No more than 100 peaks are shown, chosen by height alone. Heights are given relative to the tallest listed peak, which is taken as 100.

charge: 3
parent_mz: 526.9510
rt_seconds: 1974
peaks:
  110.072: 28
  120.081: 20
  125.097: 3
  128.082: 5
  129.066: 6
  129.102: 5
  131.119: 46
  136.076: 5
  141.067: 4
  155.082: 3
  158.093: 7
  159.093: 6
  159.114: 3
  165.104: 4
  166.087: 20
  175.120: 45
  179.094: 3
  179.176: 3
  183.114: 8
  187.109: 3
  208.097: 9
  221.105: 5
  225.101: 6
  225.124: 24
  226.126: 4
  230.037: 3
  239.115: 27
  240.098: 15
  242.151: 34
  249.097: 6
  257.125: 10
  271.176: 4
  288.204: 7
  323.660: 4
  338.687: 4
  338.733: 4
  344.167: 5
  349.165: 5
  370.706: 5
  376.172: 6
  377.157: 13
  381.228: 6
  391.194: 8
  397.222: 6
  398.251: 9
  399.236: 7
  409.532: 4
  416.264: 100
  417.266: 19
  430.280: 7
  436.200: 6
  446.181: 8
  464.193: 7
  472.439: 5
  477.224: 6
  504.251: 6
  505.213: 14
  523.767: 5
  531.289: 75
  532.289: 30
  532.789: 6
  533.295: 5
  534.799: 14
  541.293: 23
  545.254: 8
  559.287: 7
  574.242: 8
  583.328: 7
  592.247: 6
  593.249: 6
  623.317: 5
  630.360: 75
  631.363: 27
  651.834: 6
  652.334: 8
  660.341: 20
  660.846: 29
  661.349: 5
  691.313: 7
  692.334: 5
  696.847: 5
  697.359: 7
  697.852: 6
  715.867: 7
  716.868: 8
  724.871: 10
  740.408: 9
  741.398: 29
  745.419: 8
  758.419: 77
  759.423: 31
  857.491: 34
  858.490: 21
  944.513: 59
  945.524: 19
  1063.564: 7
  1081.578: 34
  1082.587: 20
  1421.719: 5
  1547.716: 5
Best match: LQQQHSVQVDQLR (0.99)
Modified residues: none; Error: +2.4 ppm; Share of listed intensity explained: 67%; Backbone bonds with an ion: 10 of 12; From protein: NF-kappa-B essential modulator (IKBKG, Q9Y6K9); Organism: Homo sapiens; Residues the ladder does not order: L1-Q2
What each peak is: Imm-H 110.072 | y1-NH3 158.093 | int(SV-CO) 159.114 | y1 175.120 | int(SV) 187.109 | int(HS) 225.101 | b2-NH3 225.124 | b2-NH3 iso1 226.126 | b2 242.151 | int(QQ) 257.125 | y2-NH3 271.176 | y2 288.204 | y6-H2O++ 370.706 | y3-H2O 398.251 | y3-NH3 399.236 | y3 416.264 | y3 iso1 417.266 | y4 531.289 | y4 iso1 532.289 | y4 iso2 533.295 | y9++ 541.293 | y5 630.360 | y5 iso1 631.363 | y11-H2O++ 660.341 | y11-H2O++ iso1 660.846 | y11-H2O++ iso2 661.349 | y12-NH3++ 724.871 | y6-H2O 740.408 | y6-NH3 741.398 | y6 758.419 | y6 iso1 759.423 | y7 857.491 | y7 iso1 858.490 | y8 944.513 | y8 iso1 945.524 | y9-H2O 1063.564 | y9 1081.578 | y9 iso1 1082.587

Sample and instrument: This sample is of Homo sapiens origin. Fragmentation method: HCD.